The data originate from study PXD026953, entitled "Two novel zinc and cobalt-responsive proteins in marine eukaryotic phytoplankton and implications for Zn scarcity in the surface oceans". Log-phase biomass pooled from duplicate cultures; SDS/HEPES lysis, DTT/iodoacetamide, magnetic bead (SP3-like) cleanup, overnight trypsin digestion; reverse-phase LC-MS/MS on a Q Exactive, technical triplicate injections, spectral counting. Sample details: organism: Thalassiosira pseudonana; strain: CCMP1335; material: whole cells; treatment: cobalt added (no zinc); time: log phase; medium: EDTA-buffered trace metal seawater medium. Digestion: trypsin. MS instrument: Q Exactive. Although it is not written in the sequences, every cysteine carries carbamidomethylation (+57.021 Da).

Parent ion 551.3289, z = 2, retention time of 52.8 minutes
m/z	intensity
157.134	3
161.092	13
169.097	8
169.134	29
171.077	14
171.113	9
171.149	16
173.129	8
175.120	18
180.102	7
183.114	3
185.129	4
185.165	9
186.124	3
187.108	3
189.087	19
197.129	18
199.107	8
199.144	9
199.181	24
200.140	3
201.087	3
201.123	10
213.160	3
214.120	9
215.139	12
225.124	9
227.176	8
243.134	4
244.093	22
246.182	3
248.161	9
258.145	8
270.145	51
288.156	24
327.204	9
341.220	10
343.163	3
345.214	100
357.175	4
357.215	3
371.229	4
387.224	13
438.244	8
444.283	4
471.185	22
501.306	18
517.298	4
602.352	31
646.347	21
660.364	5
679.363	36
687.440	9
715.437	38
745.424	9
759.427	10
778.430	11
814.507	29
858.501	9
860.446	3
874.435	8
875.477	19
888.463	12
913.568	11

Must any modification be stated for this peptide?
The answer is no.

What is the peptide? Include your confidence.
STVVITGVPTK, 99%

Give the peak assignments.
248.161 is y2, 345.214 is y3, 444.283 is y4, 501.306 is y5, 602.352 is y6, 715.437 is y7, 814.507 is y8, 913.568 is y9, 189.087 is b2, 288.156 is b3, 387.224 is b4, 327.204 is y3-H2O, 171.077 is b2-H2O, 270.145 is b3-H2O, 161.092 is a2, 169.134 is int(VP-CO), 171.113 is int(PT-CO), 171.149 is int(VV-CO), 173.129 is int(TV-CO), 183.114 is int(TV-H2O), 185.165 is int(VI-CO), 197.129 is int(VP), 199.107 is int(PT), 199.144 is int(VV), 201.123 is int(TV), 213.160 is int(VI), 215.139 is int(IT), 258.145 is int(TGV), 371.229 is int(VITG)

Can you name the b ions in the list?
b2, b3 and b4.

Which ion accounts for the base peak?
The m/z 345.214 peak is y3, meaning the last 3 residues (PTK), charge 1+.